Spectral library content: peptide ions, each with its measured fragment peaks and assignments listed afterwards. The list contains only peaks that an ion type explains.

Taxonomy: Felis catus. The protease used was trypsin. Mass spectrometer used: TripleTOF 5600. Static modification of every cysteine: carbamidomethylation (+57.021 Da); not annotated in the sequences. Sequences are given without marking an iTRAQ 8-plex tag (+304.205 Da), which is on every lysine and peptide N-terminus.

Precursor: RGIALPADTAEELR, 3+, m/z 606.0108
(158.094 148) y1-NH3;(175.121 505) y1;(284.125 348) int. PAD;(288.205 534) y2;(305.213 186) tag ion;(385.171 147) int. PADT;(417.246 161) y3;(461.316 171) b1;(546.286 172) y4;(603.426 154) a3
(614.390 319) b3-NH3;(617.326 299) y5;(674.461 299) a4;(685.440 161) b4-NH3;(702.459 358) b4;(718.372 891) y6;(787.544 263) a5;(815.542 561) b5;(833.395 713) y7;(904.434 543) y8
(1001.487 238) y9;(1098.653 392) b8;(1816.012 999) prec
Est. probability: 99%

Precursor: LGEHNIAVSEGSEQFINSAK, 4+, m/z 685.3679
(110.072 117) imm H;(189.088 45) int. SE-CO;(199.072 94) int. SE-H2O;(217.083 115) int. SE;(228.136 54) int. NI;(240.099 101) int. EQ-H2O;(256.093 102) int. SEG-H2O;(258.109 73) int. EQ;(274.106 106) int. SEG;(305.212 93) tag ion
(418.297 189) b1;(451.318 406) y1;(475.317 78) b2;(522.351 265) y2;(604.352 422) b3;(609.384 229) y3;(706.414 95) y4-NH3;(713.425 47) a4;(723.426 437) y4;(741.420 406) b4
(827.469 51) a5;(836.519 87) y5;(855.464 999) b5;(940.554 233) a6;(968.545 490) b6;(1022.558 44) b7-NH3;(1039.585 696) b7;(1138.655 244) b8;(1208.662 85) b9-NH3;(1225.681 77) b9
(1336.711 66) b10-H2O;(1354.721 52) b10;(1411.770 185) b11;(1480.766 131) b12-H2O;(1609.803 46) b13-H2O;(1627.835 54) b13;(1755.884 56) b14
Est. probability: 99%

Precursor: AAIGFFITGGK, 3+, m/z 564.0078
(348.250 88) a1;(376.250 671) b1;(419.291 131) a2;(447.286 825) b2;(451.315 673) y1;(508.349 182) y2;(617.390 999) b4;(648.398 79) y4-H2O;(666.416 257) y4;(736.465 227) a5
(764.466 965) b5;(779.503 96) y5;(911.526 381) b6
Est. probability: 99%

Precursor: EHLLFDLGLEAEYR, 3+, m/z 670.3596
(110.070 716) imm H;(136.074 414) imm Y;(175.118 406) y1;(286.160 615) b2++;(305.210 240) tag ion;(338.181 367) y2;(406.259 123) a1;(434.249 999) b1;(538.264 164) y4;(543.311 202) a2
(571.320 601) b2;(656.396 125) a3;(667.305 193) y5;(684.394 601) b3;(780.402 112) y6;(797.486 112) b4;(837.414 465) y7;(950.486 239) y8;(1065.506 203) y9;(1212.611 224) y10
Est. probability: 99%

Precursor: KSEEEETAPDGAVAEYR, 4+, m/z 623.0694
(136.075 383) imm Y;(158.094 337) y1-NH3;(175.119 522) y1;(244.091 189) int. DGA;(305.214 234) tag ion;(321.152 293) y2-NH3;(338.179 740) y2;(467.229 312) y3;(538.261 999) y4;(541.817 441) b4++
(637.337 286) y5;(708.363 241) y6;(721.371 293) b7++;(765.393 364) y7;(880.412 805) y8;(959.454 196) y9-H2O;(977.476 652) y9;(1211.671 578) b5;(1340.711 545) b6;(1423.765 779) b7-H2O
(1512.789 338) b8
Est. probability: 99%

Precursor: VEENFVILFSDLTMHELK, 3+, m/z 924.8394
(110.071 816) imm H;(350.134 220) int. FSD;(404.278 722) b1;(415.754 256) y4++;(451.317 513) y1;(533.320 338) b2;(564.405 446) y2;(588.345 189) y7++;(662.362 349) b3;(693.437 338) y3
(776.404 486) b4;(830.503 463) y4;(1022.542 999) b6;(1062.589 297) y6;(1135.624 634) b7;(1157.672 220) y7-H2O;(1175.655 247) y7;(1248.725 230) b8
Est. probability: 99%